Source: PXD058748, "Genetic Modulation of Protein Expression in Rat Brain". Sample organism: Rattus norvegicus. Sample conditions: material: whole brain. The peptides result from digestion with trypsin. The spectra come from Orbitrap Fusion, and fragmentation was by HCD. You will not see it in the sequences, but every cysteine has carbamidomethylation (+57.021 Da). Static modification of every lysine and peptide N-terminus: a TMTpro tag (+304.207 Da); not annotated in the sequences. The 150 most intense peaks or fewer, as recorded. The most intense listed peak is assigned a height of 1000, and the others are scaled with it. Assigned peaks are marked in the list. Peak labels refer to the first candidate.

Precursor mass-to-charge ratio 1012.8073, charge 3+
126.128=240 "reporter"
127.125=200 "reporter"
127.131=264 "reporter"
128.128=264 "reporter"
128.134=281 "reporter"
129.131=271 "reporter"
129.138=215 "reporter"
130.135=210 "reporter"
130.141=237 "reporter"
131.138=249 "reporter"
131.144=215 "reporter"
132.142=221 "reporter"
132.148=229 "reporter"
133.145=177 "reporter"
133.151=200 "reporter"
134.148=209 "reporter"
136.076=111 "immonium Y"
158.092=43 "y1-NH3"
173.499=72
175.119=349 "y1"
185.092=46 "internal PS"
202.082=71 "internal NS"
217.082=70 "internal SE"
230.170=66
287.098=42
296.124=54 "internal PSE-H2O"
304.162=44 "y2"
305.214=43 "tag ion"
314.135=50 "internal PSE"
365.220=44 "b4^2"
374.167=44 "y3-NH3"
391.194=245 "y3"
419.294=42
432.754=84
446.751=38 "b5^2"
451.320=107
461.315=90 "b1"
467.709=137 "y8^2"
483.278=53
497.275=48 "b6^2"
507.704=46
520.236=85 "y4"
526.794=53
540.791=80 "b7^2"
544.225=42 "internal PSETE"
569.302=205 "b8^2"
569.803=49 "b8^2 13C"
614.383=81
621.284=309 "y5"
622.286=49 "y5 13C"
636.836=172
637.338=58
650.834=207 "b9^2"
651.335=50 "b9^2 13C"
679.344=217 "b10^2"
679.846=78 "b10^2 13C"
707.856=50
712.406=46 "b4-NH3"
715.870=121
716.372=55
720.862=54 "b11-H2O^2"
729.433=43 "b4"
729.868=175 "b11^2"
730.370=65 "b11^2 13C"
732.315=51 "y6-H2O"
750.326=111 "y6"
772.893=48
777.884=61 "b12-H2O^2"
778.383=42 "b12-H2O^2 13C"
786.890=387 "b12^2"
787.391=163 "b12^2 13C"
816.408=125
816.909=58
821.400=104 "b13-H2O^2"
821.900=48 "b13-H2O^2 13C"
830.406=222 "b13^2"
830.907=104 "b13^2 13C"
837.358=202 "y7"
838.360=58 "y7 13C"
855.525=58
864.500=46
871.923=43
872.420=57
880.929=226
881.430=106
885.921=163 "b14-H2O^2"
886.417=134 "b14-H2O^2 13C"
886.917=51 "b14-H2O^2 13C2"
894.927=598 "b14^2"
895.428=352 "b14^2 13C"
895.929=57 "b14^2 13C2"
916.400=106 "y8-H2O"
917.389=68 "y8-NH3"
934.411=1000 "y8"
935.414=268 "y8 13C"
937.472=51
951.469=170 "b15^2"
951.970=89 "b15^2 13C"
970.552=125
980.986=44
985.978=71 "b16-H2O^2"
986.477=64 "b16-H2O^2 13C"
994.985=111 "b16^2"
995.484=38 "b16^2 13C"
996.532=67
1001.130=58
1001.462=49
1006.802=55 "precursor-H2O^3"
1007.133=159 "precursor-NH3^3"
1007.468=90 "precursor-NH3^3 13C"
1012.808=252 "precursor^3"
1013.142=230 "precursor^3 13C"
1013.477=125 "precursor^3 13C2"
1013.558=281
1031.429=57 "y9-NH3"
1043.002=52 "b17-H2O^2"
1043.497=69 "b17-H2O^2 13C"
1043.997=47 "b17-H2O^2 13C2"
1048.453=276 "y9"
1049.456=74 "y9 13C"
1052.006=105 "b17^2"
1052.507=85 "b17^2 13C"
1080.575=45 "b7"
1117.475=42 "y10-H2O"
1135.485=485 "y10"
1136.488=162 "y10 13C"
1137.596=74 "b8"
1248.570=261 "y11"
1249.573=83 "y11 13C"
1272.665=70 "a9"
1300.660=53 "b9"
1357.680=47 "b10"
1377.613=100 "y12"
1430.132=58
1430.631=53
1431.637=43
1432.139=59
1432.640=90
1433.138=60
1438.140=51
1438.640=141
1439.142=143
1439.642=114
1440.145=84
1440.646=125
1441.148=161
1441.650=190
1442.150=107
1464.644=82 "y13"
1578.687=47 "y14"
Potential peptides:
1) RGPNYTSGYGTNSELSNPSETESER 99%
Mods: only the fixed ones
Formula: C119[13C]7H195N35[15N]2O50
Theoretical neutral mass: 3035.4029 Da
Error: -0.9 ppm
Explained intensity: 79%
Source protein: RNA-binding protein FXR1 (Fxr1, Q5XI81)